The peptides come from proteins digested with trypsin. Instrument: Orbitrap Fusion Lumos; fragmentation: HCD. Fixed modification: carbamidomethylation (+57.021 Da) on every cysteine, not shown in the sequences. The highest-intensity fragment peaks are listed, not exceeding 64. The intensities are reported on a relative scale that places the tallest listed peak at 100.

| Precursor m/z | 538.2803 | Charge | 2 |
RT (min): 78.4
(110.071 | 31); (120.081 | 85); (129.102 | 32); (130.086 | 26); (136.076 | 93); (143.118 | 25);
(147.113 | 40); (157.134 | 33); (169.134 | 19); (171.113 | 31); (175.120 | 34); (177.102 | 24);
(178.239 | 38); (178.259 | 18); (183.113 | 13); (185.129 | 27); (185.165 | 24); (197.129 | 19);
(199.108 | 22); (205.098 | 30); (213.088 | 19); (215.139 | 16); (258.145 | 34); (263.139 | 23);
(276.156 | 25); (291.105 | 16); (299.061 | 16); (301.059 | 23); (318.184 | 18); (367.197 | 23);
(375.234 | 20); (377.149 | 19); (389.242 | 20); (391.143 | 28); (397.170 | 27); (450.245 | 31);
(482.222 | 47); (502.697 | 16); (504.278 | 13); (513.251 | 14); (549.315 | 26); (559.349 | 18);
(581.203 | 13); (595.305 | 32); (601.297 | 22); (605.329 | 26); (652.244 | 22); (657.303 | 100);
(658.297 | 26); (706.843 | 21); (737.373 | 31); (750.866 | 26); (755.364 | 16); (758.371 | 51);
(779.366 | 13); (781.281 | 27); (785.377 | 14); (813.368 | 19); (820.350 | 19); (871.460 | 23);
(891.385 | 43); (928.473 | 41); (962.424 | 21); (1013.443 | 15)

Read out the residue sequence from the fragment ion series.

The precursor, m/z 538.2803 with charge state 2+, has neutral mass 1074.546 Da.

y ladder as read from the C-terminus, with water plus a proton (19.018) as the base:
y1 147.113: +128.095 = K
y3 367.197: +220.084 = possibly G + Y (order not shown)
y4 482.222: +115.025 = D
y5 595.305: +113.083 = L/I
y6 758.371: +163.066 = Y
y7 871.460: +113.089 = L/I
y8 928.473: +57.013 = G
Spacing between the final y ion and MH+: 147.08 = F

The b-ion series, read from the N-terminus, with a start of 1.007 (one proton):
b2 205.098: +204.091 = possibly F + G (order not shown)
b3 318.184: +113.086 = L/I

Together the steps give FGLYLD(220.084 Da)K, with each open stretch written as its mass. I and L are not distinguished.

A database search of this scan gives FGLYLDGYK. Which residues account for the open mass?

220.084 Da is GY, whose residues add up to 220.085.
Whole peptide: calculated 1074.539 Da, measured 1074.546.

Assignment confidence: 0.90
Peak labels: 120.081 is F immonium | 129.102 is y1-H2O | 130.086 is y1-NH3 | 136.076 is Y immonium | 147.113 is y1 | 177.102 is a2 | 205.098 is b2 | 318.184 is b3 | 367.197 is y3 | 482.222 is y4 | 595.305 is y5 | 758.371 is y6 | 871.460 is y7 | 928.473 is y8